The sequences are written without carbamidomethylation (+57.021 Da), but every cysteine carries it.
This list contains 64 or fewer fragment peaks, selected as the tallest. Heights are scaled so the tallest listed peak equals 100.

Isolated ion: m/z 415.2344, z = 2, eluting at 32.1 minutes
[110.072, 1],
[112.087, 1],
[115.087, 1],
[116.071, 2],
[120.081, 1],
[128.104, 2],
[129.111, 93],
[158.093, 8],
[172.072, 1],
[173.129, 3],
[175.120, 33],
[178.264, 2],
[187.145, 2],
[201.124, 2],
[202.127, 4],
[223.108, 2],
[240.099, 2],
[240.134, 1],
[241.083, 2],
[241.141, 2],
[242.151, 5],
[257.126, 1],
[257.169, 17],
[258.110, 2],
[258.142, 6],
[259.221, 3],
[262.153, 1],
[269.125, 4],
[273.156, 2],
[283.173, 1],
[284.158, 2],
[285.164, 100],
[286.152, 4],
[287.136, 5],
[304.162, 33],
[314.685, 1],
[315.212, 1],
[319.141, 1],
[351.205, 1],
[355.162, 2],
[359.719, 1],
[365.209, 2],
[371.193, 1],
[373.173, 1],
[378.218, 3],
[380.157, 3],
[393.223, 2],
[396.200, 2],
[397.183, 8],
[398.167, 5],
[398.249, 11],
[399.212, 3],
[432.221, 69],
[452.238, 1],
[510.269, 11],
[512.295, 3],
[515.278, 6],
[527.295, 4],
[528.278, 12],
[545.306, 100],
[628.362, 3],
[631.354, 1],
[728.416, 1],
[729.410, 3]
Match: unassigned
Neutral mass: 828.454 Da

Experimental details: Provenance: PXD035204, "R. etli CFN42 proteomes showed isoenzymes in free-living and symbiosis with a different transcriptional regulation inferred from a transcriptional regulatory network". The specimen is from Rhizobium etli CFN 42. Recorded for this sample: strain: CFN42; material: free-living cells; setting: free-living culture; time: 6 h growth; medium: minimal medium with ammonium chloride and succinate. Protein digestion was performed with trypsin. Acquired on LTQ with HCD.